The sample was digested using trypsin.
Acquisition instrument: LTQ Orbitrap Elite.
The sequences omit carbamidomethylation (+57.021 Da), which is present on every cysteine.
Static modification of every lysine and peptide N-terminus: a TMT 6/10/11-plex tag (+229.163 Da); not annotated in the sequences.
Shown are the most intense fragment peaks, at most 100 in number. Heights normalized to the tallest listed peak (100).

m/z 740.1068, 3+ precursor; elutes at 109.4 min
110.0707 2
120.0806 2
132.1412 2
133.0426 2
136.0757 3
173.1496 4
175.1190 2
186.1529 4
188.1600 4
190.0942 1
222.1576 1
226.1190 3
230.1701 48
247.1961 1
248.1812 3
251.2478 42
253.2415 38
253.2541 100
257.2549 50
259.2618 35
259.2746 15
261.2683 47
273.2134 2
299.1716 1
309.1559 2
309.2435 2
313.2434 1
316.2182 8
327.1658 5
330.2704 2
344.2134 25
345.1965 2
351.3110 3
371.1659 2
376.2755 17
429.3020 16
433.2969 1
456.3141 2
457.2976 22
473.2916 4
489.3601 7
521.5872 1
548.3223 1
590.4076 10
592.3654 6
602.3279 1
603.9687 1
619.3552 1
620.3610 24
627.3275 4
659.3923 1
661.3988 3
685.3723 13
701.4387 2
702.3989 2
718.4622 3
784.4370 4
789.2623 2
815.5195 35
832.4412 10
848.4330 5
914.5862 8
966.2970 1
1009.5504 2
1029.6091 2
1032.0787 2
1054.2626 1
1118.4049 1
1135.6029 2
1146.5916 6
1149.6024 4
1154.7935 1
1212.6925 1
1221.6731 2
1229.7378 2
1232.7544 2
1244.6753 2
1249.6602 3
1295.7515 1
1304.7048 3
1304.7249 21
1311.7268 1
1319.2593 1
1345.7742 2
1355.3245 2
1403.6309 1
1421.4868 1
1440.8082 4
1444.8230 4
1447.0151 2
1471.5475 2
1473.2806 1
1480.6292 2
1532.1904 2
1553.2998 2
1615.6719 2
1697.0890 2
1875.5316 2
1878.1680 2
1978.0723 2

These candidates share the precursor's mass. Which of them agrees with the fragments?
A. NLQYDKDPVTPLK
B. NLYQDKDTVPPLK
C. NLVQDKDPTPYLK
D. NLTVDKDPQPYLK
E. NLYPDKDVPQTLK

Option: E; peptide: NLYPDKDVPQTLK. How many b and y ions match? 4 for A, 5 for B, 4 for C, 4 for D and 13 for E.

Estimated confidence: near certain, 99%
Ion assignments: y1 +K at 376.2755; y2 +L at 489.3601; y3 +T at 590.4076; y4 +Q at 718.4622; y5 +P at 815.5195; y6 +V at 914.5862; y7 +D at 1029.6091; b1 +N at 344.2134; b2 +L at 457.2976; b3 +Y at 620.3610; b5 +PD at 832.4412; b7 +KD at 1304.7249; b8²⁺ +V at 702.3989; y4-NH3 at 701.4387; a1 at 316.2182; a2 at 429.3020; a3 at 592.3654; PQT-H2O internal at 309.1559; PQT internal at 327.1658; PDKD internal at 685.3723; PDKDV internal at 784.4370; immonium Y at 136.0757; tag ion at 230.1701